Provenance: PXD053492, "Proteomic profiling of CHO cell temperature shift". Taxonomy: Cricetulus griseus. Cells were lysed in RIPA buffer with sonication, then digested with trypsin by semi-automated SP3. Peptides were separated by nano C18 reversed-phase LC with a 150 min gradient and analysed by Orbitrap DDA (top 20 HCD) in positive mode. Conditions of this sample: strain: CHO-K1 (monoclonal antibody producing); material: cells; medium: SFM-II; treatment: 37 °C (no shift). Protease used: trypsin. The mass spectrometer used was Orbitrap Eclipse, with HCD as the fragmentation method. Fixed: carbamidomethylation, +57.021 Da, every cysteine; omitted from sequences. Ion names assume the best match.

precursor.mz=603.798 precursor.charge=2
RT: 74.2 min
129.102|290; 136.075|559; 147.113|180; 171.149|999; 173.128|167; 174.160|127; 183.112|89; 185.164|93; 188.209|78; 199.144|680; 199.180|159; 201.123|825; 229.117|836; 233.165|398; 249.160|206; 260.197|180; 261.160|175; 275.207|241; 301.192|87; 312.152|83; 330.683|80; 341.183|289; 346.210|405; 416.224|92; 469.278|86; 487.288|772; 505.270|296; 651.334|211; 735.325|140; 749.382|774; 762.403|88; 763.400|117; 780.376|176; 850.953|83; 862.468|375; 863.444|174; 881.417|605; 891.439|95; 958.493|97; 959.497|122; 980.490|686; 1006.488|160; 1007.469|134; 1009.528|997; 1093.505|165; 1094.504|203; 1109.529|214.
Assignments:
| m/z | ion |
|---|---|
| 147.113 | y1 |
| 260.197 | y2 |
| 762.403 | y6 |
| 1093.505 | y9 |
| 201.123 | b2 |
| 129.102 | y1-H2O |
| 183.112 | b2-H2O |
| 173.128 | a2 |
| 1094.504 | y9+i |
Likeliest peptide: ISDEMEEIIK (confidence 90%)
Formula: C51H87N11O20S | Explained intensity: 16% | Bonds covered: 5 of 9 | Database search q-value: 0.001 | Protein match: Gamma-glutamylcyclotransferase (Ggct, G3HJM5) | Order taken from the database: D3-E4, M5-I8
Likely interfering peptide: VVFIFDPDKK/2 at m/z 604.34, with b2 199.144, y2 275.207, b3 346.210, y4 487.288, y6 749.382, y7 862.468, y8 1009.528